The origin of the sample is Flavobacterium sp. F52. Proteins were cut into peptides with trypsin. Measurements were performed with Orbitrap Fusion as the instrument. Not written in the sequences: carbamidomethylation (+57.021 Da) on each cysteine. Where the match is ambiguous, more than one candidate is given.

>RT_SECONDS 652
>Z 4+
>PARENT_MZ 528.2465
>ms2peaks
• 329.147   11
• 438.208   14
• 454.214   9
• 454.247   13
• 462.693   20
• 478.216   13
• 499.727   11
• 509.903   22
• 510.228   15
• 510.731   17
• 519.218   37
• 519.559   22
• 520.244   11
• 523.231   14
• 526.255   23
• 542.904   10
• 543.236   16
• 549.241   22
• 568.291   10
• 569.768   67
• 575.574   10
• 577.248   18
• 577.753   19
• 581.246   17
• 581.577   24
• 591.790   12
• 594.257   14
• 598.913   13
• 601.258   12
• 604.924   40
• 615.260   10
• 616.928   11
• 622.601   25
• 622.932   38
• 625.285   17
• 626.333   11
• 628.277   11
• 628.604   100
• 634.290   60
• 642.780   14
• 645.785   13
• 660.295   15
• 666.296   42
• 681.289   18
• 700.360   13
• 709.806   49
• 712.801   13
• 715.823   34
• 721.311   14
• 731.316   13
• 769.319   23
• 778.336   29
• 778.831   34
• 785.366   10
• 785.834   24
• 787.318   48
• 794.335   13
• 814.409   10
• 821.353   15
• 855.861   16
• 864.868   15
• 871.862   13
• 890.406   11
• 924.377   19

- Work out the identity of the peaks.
  601.258	y6
787.318	y8
924.377	y9
462.693	y9^2
577.248	y12^2
681.289	y14^2
709.806	y15^2
778.336	y16^2
519.218	y16^3
542.904	y17^3
581.246	y18^3
604.924	y19^3
628.604	y20^3
666.296	y21^3
769.319	y8-H2O
329.147	int(AADA)
543.236	y17^3+i
577.753	y12^2+i
581.577	y18^3+i
778.831	y16^2+i

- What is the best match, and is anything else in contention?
  ILAADAHGAHGTAHGESAEASH (prob. 99%)

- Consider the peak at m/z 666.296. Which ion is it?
  The peak at m/z 666.296 is assigned to y21^3, which represents the last 21 residues (LAADAHGAHGTAHGESAEASH), charge 3+.